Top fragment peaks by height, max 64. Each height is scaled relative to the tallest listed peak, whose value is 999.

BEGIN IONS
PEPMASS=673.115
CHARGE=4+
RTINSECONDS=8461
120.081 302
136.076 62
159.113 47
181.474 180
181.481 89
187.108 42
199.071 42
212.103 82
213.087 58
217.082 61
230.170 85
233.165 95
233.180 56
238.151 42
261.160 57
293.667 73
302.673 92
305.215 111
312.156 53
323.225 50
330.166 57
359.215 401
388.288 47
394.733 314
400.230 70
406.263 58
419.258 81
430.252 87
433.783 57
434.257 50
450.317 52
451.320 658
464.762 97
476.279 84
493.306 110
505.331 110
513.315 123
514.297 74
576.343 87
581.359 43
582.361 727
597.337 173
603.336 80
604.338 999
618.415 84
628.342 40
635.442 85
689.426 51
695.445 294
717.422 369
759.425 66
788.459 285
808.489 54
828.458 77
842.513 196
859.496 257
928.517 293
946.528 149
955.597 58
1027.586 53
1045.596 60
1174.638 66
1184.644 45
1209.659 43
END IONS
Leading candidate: (tmtpro)-NGQLAASVETAGDSELFLMK(tmtpro)
ID confidence: almost certain
Mods: a TMTpro tag on the N-terminus and a TMTpro tag on K20; Formula: C105[13C]14H195N25[15N]4O38S; Calculated monoisotopic mass: 2688.4290 Da
Marked peaks: 451.320 y1; 582.361 y2; 695.445 y3; 842.513 y4; 955.597 y5; 419.258 b1; 476.279 b2; 604.338 b3; 717.422 b4; 788.459 b5; 859.496 b6; 946.528 b7; 1045.596 b8; 1174.638 b9; 928.517 b7-18; 1027.586 b8-18; 576.343 a3; 689.426 a4; 159.113 int. SV-28; 187.108 int. SV; 199.071 int. SE-18; 217.082 int. SE; 233.165 int. LF-28; 261.160 int. LF; 312.156 int. VET-18; 330.166 int. VET; 120.081 imm(F); 305.215 whole tag

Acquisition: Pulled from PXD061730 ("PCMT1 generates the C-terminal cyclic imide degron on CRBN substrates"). Organisms in this study: Homo sapiens and Mus musculus. Sample conditions: run type: fraction series; material: hippocampus; tmt channels: wild type and Crbn knockout mice (4 each); fraction: 7. The proteins were cleaved with trypsin. Note that the data were acquired on Orbitrap Eclipse with HCD fragmentation.